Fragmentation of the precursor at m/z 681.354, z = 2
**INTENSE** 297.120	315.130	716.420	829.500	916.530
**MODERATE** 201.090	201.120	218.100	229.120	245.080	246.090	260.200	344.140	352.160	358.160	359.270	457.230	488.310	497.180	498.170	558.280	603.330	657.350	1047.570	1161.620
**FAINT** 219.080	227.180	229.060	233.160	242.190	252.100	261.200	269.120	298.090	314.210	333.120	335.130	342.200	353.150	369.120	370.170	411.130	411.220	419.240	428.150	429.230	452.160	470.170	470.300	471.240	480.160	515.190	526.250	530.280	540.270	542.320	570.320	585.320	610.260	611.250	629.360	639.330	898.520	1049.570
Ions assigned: 260.20 [y2], 359.27 [y3], 488.31 [y4], 603.33 [y5], 716.42 [y6], 829.50 [y7], 916.53 [y8], 1047.57 [y9], 1161.62 [y10], 201.09 [b2], 315.13 [b3], 470.30 [y4-18], 585.32 [y5-18], 898.52 [y8-18], 297.12 [b3-18], 515.19 [b5-18], 219.08 [int(MS)], 229.12 [int(LD)], 246.09 [int(NM)], 314.21 [int(SLL)], 342.20 [int(LLD)], 358.16 [int(LDE)], 457.23 [int(LDEV)]
Best candidate: EANMSLLDEVLK [near certain]
Modified residues: none | Explained intensity: 67% | Source protein: Alpha-aminoadipic semialdehyde synthase, mitochondrial (Aass, A2VCW9) | Location: 117-128 | Species: Rattus norvegicus | Measured neutral mass: 1360.693 Da | Peptide ends: one end was not made by the enzyme | Order not shown by the fragments: E1-A2, L11-K12

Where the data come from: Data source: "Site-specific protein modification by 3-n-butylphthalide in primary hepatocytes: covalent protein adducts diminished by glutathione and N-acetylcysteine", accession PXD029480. The sample analysed here came from Rattus norvegicus. Protease: trypsin. Acquisition instrument: Q Exactive HF-X.